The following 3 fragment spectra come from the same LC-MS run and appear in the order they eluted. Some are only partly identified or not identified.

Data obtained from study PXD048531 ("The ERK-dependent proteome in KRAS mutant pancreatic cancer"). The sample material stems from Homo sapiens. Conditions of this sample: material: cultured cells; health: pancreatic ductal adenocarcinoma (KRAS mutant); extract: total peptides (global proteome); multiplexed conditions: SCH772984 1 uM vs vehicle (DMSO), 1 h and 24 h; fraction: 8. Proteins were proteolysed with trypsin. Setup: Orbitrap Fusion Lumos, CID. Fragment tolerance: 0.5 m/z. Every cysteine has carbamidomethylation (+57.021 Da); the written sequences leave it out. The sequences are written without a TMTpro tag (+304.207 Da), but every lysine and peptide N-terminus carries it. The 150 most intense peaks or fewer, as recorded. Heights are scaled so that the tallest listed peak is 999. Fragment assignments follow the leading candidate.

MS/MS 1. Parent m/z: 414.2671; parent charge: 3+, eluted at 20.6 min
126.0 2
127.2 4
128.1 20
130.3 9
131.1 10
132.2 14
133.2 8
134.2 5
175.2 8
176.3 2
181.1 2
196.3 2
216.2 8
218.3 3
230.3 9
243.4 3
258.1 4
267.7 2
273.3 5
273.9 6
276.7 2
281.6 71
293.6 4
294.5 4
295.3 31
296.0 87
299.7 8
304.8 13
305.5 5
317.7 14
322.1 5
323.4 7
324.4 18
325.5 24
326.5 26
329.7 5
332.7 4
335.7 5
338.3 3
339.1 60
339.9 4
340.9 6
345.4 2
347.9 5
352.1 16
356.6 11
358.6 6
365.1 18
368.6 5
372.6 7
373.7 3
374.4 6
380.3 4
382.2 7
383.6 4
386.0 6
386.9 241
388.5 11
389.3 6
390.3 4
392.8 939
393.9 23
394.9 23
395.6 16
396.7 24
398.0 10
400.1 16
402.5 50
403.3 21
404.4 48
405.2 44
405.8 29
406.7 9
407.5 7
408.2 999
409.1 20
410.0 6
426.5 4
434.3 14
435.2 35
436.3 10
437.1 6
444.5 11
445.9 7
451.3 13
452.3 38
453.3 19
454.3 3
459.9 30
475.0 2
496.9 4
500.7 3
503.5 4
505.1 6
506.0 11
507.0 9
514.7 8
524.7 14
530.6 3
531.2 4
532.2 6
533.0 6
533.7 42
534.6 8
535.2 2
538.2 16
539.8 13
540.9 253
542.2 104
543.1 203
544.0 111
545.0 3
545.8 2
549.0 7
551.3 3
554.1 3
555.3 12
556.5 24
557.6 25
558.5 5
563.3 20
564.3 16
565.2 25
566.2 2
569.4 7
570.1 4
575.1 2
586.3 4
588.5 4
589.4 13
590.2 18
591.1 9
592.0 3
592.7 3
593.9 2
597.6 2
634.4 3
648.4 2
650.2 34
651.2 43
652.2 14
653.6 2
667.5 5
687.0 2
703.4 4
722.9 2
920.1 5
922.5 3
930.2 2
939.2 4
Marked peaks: no assignments
Sequences that fit: no peptide assigned

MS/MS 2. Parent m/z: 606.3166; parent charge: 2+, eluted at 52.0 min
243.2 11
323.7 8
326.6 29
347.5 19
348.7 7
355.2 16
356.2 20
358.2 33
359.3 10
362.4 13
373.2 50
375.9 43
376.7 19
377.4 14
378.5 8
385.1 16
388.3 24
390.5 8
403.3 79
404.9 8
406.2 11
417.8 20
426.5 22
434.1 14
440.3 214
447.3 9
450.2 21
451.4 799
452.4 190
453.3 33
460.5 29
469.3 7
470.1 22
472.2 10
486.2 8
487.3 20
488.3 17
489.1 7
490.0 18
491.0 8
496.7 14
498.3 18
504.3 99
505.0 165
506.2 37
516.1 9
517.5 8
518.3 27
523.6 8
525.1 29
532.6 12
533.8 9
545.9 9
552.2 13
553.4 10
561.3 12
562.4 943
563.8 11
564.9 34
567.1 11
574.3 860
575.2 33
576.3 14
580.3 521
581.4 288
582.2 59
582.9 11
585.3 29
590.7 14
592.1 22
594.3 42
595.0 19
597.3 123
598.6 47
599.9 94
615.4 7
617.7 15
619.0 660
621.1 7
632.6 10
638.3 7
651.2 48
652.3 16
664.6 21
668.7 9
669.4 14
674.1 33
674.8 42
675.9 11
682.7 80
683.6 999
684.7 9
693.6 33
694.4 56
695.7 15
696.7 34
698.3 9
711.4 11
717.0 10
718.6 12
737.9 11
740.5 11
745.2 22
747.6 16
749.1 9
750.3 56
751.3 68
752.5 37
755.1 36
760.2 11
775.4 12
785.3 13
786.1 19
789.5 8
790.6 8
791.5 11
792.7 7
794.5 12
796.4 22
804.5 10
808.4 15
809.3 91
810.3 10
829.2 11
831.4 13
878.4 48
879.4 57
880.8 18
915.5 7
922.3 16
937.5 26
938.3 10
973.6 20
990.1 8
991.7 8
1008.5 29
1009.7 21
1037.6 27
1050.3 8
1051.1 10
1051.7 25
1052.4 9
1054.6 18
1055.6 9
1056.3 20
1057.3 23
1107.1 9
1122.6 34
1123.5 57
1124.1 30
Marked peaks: no assignments
Sequences that fit: none found

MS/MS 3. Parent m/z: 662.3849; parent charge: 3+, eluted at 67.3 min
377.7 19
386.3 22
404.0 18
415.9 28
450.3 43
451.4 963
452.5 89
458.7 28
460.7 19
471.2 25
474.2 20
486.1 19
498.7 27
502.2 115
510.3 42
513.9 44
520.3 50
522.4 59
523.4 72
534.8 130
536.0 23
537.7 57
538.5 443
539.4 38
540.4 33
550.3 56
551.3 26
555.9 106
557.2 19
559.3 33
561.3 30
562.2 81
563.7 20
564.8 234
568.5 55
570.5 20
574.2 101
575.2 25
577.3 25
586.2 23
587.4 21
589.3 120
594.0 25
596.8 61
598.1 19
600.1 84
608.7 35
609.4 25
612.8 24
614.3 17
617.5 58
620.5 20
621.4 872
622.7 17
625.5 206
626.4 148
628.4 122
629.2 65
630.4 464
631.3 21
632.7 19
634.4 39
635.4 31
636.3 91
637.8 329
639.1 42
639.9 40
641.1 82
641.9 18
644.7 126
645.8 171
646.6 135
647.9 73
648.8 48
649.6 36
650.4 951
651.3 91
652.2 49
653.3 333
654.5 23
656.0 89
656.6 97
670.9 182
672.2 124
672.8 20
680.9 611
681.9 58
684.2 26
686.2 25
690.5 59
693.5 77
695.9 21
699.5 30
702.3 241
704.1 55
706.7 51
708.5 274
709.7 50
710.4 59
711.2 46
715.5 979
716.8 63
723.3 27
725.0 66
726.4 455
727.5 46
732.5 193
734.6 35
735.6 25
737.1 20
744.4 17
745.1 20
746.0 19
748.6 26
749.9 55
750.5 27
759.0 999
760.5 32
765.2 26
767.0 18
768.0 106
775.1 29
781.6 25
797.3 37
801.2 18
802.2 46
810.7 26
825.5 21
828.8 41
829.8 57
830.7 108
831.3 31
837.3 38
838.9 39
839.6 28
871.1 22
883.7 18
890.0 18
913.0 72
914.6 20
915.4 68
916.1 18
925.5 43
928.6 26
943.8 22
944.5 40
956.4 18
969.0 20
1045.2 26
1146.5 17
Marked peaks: y1 451.4 | y2 538.5 | y3 625.5 | y4 726.4 | y5 839.6 | b7 944.5 | b9^2 574.2 | b10^2 630.4 | b11^2 680.9 | b13^2 768.0 | y4-18 708.5 | b10-18^2 621.4 | b12-18^2 715.5 | b13-18^2 759.0 | precursor-18^3 656.6 | y1 13C 452.5 | y2 13C 539.4 | y4-18 13C 709.7 | y4 13C 727.5
Sequences that fit:
1) VASPDAVTTITSSK - 0.80